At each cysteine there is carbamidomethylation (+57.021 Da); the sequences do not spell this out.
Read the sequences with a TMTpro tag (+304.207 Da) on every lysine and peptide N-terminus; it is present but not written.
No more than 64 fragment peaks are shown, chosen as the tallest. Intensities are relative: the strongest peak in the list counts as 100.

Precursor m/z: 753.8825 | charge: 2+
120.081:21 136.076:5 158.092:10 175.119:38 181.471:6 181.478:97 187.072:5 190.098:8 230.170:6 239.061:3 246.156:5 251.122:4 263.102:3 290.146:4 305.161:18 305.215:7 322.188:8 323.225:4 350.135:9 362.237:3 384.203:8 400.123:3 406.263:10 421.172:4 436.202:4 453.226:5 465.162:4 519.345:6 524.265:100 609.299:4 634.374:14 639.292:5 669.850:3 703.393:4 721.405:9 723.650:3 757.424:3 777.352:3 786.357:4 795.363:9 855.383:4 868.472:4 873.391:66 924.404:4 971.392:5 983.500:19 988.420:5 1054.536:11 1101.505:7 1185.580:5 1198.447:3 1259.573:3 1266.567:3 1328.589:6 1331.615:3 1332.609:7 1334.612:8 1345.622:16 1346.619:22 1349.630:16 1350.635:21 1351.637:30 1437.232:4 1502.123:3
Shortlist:
1. TLDSFDAMFR: very high
Share of listed intensity explained: 55% | Backbone bonds with an ion: 9 of 9 | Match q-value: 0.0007 | Cleavage: one end was not made by the enzyme | Order taken from the database: none
Explained peaks: y1 175.119, y2 322.188, y3 453.226, y4 524.265, y5 639.292, y6 786.357, y7 873.391, y8 988.420, y9 1101.505, b1 406.263, b2 519.345, b3 634.374, b4 721.405, b5 868.472, b6 983.500, b7 1054.536, b8 1185.580, y1-NH3 158.092, y2-NH3 305.161, y3-NH3 436.202, y7-H2O 855.383, y8-NH3 971.392, b4-H2O 703.393, internal-DA 187.072, internal-FD 263.102, internal-DSF 350.135, internal-SFDA 421.172, internal-DSFD 465.162, immonium F 120.081, intact tag 305.215

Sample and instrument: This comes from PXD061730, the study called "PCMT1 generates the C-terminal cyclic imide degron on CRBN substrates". Species listed for the study: Homo sapiens and Mus musculus. The study tests whether the enzyme PCMT1 forms the C-terminal cyclic imide degron recognised by cereblon (CRBN), and how PCMT1 and CRBN regulate substrates such as GLUL and PPA1. The deposited runs are high-pH fractions of one TMT-multiplexed proteome of hippocampus from wild-type and Crbn knockout mice, with 4 mice per genotype. The sample: run type: fraction series; material: hippocampus; tmt channels: wild type and Crbn knockout mice (4 each); fraction: 7. Proteolysis was carried out with trypsin. Instrument: Orbitrap Eclipse (fragmentation by HCD).